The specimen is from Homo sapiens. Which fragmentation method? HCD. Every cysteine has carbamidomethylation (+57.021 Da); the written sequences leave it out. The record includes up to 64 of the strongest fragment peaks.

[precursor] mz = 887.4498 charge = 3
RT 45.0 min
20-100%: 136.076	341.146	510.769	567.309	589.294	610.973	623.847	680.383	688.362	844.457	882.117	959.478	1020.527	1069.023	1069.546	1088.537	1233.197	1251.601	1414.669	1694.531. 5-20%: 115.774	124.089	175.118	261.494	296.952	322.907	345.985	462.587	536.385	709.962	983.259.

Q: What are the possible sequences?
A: RQLGPQPQDIIYYEDGVVPTTDR
Match probability: 99%
Could also be: n/a

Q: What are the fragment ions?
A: 136.076 -> immonium Y, 175.118 -> y1, 341.146 -> PQD internal, 510.769 -> b9^2, 567.309 -> b10^2, 589.294 -> y5, 623.847 -> b11^2, 680.383 -> b6, 688.362 -> y6, 844.457 -> y8, 959.478 -> y9, 1020.527 -> b9, 1088.537 -> y10, 1251.601 -> y11, 1414.669 -> y12

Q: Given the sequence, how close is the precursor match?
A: Calculation gives m/z 887.4487, hence an error of +1.3 ppm.

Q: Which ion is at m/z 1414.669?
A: Peak at m/z 1414.669, assigned y12: the last 12 residues (YYEDGVVPTTDR), charge 1+.

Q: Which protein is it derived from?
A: T-cell antigen CD7 (CD7, P09564), residues 60 to 82.

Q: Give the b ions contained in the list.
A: b6, b9, b10 and b11.